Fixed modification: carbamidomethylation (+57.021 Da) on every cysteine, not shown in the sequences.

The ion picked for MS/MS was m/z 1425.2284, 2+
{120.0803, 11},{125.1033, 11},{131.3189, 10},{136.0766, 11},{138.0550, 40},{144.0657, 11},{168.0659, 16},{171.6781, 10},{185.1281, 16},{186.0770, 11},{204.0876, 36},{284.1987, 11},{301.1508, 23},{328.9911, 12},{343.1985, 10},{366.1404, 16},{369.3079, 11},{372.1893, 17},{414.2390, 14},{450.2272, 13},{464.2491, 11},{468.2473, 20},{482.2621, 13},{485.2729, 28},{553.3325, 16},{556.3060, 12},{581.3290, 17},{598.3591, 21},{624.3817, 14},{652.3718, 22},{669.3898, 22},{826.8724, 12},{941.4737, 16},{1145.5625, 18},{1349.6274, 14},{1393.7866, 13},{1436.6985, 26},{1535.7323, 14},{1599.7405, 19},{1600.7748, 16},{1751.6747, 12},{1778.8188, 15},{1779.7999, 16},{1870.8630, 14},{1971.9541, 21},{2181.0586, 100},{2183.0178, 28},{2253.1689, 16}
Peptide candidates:
- LALSNVAPLTGNVYSGFGFHSAQDSALL (confidence 90%)
Mods: none
Chemical formula: C129H197N33O40
Monoisotopic mass: 2848.4396 Da
Error: +0.9 ppm
Share of listed intensity explained: 42%
Backbone bonds with an ion: 8 of 27
Protein match: Laminin subunit alpha-5 (LAMA5, O15230)
Species: Homo sapiens
Stretches of unproven order: L1-A2, L3-V6, P8-V13, G16-F17, G18-F19, H20-L28
Marked peaks: y9+ = 941.4737, y11+ = 1145.5625, y13+ = 1349.6274, y14+ = 1436.6985, y15+ = 1599.7405, y21+ = 2181.0586, b2+ = 185.1281, b6+ = 598.3591, b7+ = 669.3898, b5-NH3+ = 482.2621, b6-NH3+ = 581.3290, b7-NH3+ = 652.3718, SNV internal = 301.1508, SNVA internal = 372.1893, F immonium = 120.0803, Y immonium = 136.0766

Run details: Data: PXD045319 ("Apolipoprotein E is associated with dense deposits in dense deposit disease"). The sample is from Homo sapiens. The sample: material: laser-microdissected glomeruli (FFPE kidney biopsy). The protein sample was treated with trypsin for digestion.